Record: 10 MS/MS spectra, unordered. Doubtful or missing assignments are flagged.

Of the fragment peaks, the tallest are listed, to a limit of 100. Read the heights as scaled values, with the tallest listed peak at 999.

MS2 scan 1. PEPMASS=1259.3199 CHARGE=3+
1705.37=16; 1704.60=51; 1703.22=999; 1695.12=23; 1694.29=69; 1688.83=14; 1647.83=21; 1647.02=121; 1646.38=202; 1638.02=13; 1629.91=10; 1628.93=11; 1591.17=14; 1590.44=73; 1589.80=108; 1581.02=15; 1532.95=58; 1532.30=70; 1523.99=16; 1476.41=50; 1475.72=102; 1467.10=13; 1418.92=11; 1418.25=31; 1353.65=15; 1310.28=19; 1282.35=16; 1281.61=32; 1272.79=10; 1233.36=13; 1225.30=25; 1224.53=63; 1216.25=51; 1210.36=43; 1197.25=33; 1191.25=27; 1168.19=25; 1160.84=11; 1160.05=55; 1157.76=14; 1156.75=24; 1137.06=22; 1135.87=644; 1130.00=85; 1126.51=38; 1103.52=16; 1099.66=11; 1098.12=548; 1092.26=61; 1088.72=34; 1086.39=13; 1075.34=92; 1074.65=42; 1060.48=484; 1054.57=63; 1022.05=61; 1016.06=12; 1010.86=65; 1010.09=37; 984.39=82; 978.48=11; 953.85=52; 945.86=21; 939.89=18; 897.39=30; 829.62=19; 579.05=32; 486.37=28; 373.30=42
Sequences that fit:
- (tmt)-EIK(tmt)PTEPQNC(cam)HLIEGLENGSEDIDILPSGL, 90%
Theoretical neutral mass: 3774.9392 Da
Precursor error: -0.3 ppm
Precursor neutral mass: 3774.938 Da
Residues whose order the peaks leave open: E1-E6, P7-I13, G15-D22, I23-I25, P27-L30
Peak assignments: y4 373.30; y5 486.37; b6 1156.75; b6++ 579.05; b13++ 1010.09; b14++ 1074.65; b22++ 1475.72; b6 iso1 1157.76

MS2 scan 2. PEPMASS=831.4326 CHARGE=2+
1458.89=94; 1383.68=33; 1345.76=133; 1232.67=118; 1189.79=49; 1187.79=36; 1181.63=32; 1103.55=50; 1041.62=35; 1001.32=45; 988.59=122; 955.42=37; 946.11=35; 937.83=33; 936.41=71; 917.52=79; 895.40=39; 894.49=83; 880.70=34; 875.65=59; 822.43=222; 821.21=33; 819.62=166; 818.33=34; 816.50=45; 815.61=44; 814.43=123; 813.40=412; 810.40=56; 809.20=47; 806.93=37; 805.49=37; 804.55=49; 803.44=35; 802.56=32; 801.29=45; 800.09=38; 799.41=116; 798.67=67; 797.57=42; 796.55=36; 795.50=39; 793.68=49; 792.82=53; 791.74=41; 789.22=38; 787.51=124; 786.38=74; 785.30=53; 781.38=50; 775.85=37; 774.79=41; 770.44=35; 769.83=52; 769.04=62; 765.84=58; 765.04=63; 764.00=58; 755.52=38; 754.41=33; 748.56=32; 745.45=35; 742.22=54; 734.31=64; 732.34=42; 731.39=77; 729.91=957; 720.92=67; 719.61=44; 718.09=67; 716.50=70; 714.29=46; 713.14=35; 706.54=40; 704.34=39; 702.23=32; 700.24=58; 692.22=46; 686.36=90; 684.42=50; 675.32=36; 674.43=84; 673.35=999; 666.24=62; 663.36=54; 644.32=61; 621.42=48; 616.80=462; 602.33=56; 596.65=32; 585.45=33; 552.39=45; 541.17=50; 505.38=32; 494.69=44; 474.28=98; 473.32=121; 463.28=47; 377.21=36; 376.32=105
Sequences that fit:
- (tmt)-TIAEC(cam)LADELINA, 90%
Theoretical neutral mass: 1660.8545 Da
Precursor error: -2.3 ppm
Precursor neutral mass: 1660.851 Da
Residues whose order the peaks leave open: T1-C5, N12-A13
Peak assignments: y6 674.43; y7 745.45; b5 804.55; b6 917.52; b7 988.59; b8 1103.55; b9 1232.67; b10 1345.76; b11 1458.89; b5-H2O 786.38; parent-H2O++ 822.43; y6 iso1 675.32

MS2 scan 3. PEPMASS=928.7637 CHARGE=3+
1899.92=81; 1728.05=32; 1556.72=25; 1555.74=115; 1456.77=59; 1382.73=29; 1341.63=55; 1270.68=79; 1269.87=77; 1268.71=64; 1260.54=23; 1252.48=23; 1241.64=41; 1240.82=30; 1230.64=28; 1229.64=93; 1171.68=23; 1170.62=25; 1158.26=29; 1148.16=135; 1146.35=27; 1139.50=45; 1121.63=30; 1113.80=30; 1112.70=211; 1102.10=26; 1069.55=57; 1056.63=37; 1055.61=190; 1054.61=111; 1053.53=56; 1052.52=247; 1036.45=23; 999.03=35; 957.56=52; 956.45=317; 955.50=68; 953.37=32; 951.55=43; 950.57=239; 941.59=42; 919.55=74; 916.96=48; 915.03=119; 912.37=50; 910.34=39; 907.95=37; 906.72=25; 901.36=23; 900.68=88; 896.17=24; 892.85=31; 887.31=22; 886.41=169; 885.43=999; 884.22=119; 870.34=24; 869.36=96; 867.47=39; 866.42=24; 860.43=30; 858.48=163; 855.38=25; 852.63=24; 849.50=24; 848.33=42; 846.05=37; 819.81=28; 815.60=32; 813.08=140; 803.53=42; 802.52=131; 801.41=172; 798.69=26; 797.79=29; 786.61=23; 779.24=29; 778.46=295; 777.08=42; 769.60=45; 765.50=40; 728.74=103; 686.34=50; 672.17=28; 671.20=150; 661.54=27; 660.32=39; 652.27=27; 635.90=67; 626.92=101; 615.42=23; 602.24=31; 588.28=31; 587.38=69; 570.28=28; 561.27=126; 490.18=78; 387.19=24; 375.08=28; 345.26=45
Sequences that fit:
- (tmt)-YC(cam)VGDEVSMADVC(cam)LAPQVAN(deam)AER, 95%
Theoretical neutral mass: 2783.2767 Da
Precursor error: -2.7 ppm
Precursor neutral mass: 2783.269 Da
Residues whose order the peaks leave open: Y1-V3, G4-E6, N20-R23
Peak assignments: y4 490.18; y5 561.27; y6 660.32; y8 885.43; y9 956.45; y10 1069.55; y11 1229.64; y11++ 615.42; b3 652.27; b6 953.37; b7 1052.52; b8 1139.50; b9 1270.68; b10 1341.63; b11 1456.77; b11++ 728.74; b12 1555.74; b12++ 778.46; b14++ 915.03; b15 1899.92; b15++ 950.57; b16++ 999.03; b18++ 1112.70; b19++ 1148.16; b8-H2O 1121.63; y8 iso1 886.41; y9 iso1 957.56; b7 iso1 1053.53; y11 iso1 1230.64; b12 iso1 1556.72

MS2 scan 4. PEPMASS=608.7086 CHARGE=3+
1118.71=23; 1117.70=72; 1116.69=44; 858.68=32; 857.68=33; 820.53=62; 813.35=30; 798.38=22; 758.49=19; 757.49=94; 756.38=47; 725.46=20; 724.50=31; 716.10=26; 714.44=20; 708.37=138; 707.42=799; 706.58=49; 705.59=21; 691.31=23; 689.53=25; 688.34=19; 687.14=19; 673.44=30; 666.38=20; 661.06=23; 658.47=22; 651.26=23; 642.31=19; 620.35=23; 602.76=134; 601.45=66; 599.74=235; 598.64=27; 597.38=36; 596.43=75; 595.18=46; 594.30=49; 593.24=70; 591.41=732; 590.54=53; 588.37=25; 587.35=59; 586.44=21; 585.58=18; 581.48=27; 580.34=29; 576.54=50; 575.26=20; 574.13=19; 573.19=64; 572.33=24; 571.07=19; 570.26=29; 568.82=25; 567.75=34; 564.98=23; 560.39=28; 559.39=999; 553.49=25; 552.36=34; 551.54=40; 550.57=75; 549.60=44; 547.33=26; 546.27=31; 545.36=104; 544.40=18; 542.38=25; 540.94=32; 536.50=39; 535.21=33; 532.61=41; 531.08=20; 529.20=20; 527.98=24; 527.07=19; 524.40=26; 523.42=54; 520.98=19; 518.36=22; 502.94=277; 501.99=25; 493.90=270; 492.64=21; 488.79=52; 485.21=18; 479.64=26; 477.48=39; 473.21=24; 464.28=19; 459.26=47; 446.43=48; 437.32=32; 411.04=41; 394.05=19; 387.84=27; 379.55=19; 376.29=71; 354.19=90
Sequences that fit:
- (tmt)-LNIHPSLLPSFK(tmt), 95%
Theoretical neutral mass: 1823.1075 Da
Precursor error: -1.9 ppm
Precursor neutral mass: 1823.104 Da
Residues whose order the peaks leave open: L1-L7, L8-S10
Peak assignments: y1 376.29; y2 523.42; y5 820.53; b7++ 502.94; b7-H2O++ 493.90; a3 542.38; b4++ or y4++ 354.19; y8++ or b8++ 559.39; y4 or b4 707.42; parent-H2O+++ 602.76

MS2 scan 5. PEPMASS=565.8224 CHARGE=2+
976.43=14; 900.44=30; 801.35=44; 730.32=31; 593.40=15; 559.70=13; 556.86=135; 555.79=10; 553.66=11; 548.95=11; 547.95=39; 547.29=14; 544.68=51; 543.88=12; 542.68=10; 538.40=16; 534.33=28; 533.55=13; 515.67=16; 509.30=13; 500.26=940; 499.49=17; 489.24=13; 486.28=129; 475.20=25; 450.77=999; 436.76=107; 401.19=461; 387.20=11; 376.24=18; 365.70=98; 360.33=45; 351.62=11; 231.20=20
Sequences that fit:
- (tmt)-EAYHAVVL, 99%
Theoretical neutral mass: 1129.6334 Da
Precursor error: -2.8 ppm
Precursor neutral mass: 1129.630 Da
Residues whose order the peaks leave open: E1-H4
Peak assignments: y4 401.19; b4 730.32; b4++ 365.70; b5 801.35; b6 900.44; b6++ 450.77; b7++ 500.26; parent-H2O++ 556.86

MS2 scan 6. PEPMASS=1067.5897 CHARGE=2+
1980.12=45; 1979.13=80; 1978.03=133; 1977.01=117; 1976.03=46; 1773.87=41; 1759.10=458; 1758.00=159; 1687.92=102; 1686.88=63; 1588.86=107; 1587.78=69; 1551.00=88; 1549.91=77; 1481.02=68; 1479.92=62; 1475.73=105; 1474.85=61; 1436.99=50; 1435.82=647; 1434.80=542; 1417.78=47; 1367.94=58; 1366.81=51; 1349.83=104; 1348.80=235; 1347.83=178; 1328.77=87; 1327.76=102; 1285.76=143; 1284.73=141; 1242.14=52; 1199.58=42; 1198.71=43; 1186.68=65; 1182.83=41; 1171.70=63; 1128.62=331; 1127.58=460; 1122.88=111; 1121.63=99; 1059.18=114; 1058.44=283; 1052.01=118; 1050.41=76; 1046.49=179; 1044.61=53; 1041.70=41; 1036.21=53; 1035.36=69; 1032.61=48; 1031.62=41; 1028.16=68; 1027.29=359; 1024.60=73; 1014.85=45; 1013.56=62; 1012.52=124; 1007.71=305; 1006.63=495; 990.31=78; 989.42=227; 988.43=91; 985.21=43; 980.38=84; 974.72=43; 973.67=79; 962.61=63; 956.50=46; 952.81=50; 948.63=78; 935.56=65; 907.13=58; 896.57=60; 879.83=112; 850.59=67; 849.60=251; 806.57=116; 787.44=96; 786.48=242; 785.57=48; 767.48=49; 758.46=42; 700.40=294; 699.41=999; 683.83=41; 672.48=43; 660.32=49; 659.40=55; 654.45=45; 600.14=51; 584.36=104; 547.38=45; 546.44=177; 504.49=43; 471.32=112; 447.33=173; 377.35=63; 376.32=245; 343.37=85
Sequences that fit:
- (tmt)-LQLDSPEDAEFIVAK(tmt) selected as M+1, 90%
Theoretical neutral mass: 2132.1771 Da
Precursor neutral mass: 2133.165 Da (M+1 peak)
Residues whose order the peaks leave open: P6-E7
Peak assignments: y1 376.32; y2 447.33; y3 546.44; y4 659.40; y5 806.57; y6 935.56; y7 1006.63; y8 1121.63; y10 1347.83; y11 1434.80; y12 1549.91; b1 343.37; b2 471.32; b3 584.36; b4 699.41; b5 786.48; b7 1012.52; b8 1127.58; b9 1198.71; b10 1327.76; b11 1474.85; b12 1587.78; b13 1686.88; b14 1758.00; y11-NH3 1417.78; y14-NH3 1773.87; a5 758.46; parent-H2O++ 1058.44; y1 iso1 377.35; y3 iso1 547.38; b4 iso1 700.40; b5 iso1 787.44; y7 iso1 1007.71; b7 iso1 1013.56; b8 iso1 1128.62; b10 iso1 1328.77; y12 iso1 1551.00

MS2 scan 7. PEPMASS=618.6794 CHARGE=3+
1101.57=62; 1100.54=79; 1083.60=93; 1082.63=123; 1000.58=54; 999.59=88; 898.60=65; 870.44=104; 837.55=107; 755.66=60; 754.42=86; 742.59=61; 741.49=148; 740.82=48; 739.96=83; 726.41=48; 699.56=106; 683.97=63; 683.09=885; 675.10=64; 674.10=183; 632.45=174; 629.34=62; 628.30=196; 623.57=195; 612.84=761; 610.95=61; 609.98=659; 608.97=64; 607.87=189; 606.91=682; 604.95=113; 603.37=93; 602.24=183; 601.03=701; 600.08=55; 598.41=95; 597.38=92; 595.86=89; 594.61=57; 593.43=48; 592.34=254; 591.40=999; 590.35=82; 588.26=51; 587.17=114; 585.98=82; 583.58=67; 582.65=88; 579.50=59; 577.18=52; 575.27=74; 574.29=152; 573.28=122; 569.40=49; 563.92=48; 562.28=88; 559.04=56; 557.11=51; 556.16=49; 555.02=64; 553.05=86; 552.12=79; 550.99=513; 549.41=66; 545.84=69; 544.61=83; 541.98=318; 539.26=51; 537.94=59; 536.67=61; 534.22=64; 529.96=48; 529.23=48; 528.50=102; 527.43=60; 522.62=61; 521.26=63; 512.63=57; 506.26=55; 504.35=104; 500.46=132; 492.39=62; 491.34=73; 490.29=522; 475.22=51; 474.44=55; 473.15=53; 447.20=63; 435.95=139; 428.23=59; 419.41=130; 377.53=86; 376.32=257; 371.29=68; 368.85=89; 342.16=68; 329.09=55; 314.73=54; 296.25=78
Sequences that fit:
- (tmt)-GLK(succ)LEETYTNK(tmt), 90%
Theoretical neutral mass: 1853.0188 Da
Precursor error: -1.3 ppm
Precursor neutral mass: 1853.016 Da
Residues whose order the peaks leave open: G1-K3
Peak assignments: y1 376.32; y2 490.29; y3 591.40; y4 754.42; y5++ 428.23; b3 628.30; b4 741.49; b5 870.44; b5++ 435.95; b6 999.59; b6++ 500.46; b7 1100.54; b7++ 550.99; b8++ 632.45; b9++ 683.09; b10++ 739.96; y5-H2O++ 419.41; y8-H2O++ 604.95; b7-H2O 1082.63; b7-H2O++ 541.98; b8-H2O++ 623.57; b9-H2O++ 674.10; parent-H2O+++ 612.84; y3 iso1 592.34; b3 iso1 629.34; b4 iso1 742.59; b6 iso1 1000.58; b7-H2O iso1 1083.60; b7 iso1 1101.57

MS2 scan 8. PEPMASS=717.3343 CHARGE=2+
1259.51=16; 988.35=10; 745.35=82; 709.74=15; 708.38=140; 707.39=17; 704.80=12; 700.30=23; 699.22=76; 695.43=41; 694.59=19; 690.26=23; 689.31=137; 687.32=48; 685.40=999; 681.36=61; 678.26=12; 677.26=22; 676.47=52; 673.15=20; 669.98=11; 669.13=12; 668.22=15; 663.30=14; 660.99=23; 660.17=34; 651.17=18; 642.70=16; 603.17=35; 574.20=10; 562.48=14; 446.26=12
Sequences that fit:
- (tmt)-SEQDTGQM(ox)HR, 60%
- another sequence or form, 40%
Precursor neutral mass: 1432.654 Da
Peak assignments: y6 745.35; b4 689.31; b9 1259.51; parent-H2O++ 708.38; b4 iso1 690.26

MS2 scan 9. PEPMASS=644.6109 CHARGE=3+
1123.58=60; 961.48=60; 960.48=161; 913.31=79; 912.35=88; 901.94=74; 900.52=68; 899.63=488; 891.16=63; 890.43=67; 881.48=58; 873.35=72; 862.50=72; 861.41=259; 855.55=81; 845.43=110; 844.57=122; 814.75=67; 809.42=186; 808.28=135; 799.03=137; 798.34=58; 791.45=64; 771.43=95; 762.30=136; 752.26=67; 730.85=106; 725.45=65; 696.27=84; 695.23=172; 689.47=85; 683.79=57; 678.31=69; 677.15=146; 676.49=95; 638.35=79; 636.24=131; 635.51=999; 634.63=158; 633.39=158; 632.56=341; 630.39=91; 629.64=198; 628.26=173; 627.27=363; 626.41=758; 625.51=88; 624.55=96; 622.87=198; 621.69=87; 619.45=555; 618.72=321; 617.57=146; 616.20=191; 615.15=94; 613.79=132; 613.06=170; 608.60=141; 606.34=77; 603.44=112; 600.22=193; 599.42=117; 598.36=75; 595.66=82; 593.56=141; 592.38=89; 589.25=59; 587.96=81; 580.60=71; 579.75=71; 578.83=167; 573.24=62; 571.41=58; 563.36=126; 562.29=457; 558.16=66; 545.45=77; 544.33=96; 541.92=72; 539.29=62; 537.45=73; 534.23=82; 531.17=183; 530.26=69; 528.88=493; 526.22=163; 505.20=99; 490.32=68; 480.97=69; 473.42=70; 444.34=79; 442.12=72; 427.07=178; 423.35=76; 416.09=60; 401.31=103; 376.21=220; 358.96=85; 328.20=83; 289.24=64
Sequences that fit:
- (tmt)-TLSNAEDYLDDEDSD selected as M+1, 90%
Theoretical neutral mass: 1929.8166 Da
Precursor neutral mass: 1930.811 Da (M+1 peak)
Residues whose order the peaks leave open: T1-L2, N4-D7, D11-E12, D13-S14
Peak assignments: y6 695.23; y7 808.28; b2 444.34; b3 531.17; b7 960.48; b7++ 480.97; b8 1123.58; b8++ 562.29; b9++ 618.72; b10++ 676.49; b12++ 798.34; b14++ 899.63; y6-H2O 677.15; y6-H2O iso1 678.31; y6 iso1 696.27; b7 iso1 961.48

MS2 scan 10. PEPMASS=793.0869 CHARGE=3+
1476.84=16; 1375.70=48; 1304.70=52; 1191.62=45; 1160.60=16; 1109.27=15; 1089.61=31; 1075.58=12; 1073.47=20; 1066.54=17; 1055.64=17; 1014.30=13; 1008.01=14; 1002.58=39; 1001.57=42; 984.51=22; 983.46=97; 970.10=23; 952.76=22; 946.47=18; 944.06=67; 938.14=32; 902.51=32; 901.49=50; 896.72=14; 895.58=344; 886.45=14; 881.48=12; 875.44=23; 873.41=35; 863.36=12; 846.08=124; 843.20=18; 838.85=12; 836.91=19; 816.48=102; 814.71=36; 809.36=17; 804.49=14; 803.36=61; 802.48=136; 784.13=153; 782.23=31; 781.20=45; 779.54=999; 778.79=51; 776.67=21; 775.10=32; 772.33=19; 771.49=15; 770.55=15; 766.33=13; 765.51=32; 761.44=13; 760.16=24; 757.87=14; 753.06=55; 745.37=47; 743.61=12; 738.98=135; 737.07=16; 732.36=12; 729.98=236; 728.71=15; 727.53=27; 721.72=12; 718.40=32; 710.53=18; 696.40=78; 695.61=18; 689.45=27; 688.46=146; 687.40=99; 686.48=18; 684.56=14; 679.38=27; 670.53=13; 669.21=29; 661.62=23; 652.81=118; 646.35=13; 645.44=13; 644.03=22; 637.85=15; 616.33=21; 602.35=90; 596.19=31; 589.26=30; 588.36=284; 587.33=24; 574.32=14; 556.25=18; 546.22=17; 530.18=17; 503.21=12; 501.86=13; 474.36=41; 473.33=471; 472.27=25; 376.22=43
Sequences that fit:
- (tmt)-N(deam)TGIEAPDYLATVDVDPK(tmt), 95%
Theoretical neutral mass: 2376.2466 Da
Precursor error: -3.3 ppm
Precursor neutral mass: 2376.239 Da
Residues whose order the peaks leave open: N1-G3, P7-Y9
Peak assignments: y1 376.22; y2 473.33; y3 588.36; y4 687.40; y5 802.48; y6 901.49; y15++ 938.14; b4 616.33; b5 745.37; b6 816.48; b9 1191.62; b10 1304.70; b10++ 652.81; b11 1375.70; b11++ 688.46; b12++ 738.98; b14++ 846.08; b15++ 895.58; b17++ 1001.57; b9-H2O++ 587.33; b11-H2O++ 679.38; b12-H2O++ 729.98; b13-H2O++ 779.54; b16-H2O++ 944.06; y2 iso1 474.36; y3 iso1 589.26; y5 iso1 803.36; y6 iso1 902.51

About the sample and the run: organism=Rattus norvegicus. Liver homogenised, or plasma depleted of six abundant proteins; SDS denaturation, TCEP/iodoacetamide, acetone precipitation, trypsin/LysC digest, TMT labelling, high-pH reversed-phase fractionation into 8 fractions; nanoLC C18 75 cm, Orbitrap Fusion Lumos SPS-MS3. The sample: strain: Han Wistar (RjHan:WI); time: 12 weeks on diet; diet: CDAA and CSAA animals mixed in one TMT plex. The protein sample was treated with trypsin for digestion. Run on Orbitrap Fusion Lumos, fragmented with CID. Fragment tolerance: 0.5 m/z.